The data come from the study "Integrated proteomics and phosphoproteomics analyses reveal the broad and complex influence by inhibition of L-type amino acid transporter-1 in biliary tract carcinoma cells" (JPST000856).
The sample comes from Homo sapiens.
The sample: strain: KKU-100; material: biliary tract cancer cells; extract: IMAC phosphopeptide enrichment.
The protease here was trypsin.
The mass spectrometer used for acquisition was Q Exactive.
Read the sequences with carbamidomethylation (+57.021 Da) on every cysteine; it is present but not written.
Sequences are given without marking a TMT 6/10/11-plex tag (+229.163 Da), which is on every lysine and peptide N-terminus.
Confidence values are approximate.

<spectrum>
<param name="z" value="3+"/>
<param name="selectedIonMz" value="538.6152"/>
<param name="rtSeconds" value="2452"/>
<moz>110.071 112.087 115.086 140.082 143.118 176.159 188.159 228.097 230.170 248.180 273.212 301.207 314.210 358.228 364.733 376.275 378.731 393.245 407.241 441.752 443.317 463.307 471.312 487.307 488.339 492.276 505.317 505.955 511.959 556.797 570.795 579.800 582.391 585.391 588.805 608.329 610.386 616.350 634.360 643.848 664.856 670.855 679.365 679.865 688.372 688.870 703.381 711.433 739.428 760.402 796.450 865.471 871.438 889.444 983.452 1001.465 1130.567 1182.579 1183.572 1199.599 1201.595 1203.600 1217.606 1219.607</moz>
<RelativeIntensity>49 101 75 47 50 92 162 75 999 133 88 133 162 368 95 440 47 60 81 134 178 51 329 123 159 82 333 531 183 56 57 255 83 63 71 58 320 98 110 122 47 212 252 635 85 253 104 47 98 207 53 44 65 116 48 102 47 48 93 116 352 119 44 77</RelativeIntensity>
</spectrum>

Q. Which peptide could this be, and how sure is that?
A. {"AGLREGS[Phospho]EEK": "99%"}

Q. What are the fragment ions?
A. y1+ 376.275, y2+ 505.317, y3+ 634.360, b1+ 301.207, b2+ 358.228, b3+ 471.312, b4++ 314.210, b5++ 378.731, b6++ 407.241, y2-H2O+ 487.307, y3-H2O+ 616.350, y4-H3PO4+ 703.381, y5-H3PO4+ 760.402, y6-H3PO4+ 889.444, y9-H3PO4++ 608.329, b4-NH3+ 610.386, b5-NH3+ 739.428, b6-NH3+ 796.450, b7-H3PO4++ 441.752, b9-H3PO4++ 570.795, a1+ 273.212, a3+ 443.317, p-H3PO4+++ 505.955, imm(R-NH3) 112.087, whole tag 230.170